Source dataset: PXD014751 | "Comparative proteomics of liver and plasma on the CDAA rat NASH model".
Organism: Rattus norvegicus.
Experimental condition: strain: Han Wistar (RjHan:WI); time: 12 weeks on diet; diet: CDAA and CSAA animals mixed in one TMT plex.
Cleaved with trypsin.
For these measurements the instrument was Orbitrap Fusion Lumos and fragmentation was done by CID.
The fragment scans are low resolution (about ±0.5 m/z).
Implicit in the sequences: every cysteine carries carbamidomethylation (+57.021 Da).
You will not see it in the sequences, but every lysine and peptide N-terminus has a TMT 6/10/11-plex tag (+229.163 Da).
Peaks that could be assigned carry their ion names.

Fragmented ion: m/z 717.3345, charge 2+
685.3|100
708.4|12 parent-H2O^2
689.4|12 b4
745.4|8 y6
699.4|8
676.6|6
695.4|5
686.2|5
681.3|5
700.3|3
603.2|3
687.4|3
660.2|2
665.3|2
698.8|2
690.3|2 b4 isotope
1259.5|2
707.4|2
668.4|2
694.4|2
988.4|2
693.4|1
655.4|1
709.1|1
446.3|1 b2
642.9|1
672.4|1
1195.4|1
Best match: SEQDTGQM[+15.9949]HR
Assignment confidence: 50%
Competing matches: other (confidence 50%)
Precursor neutral mass: 1432.654 Da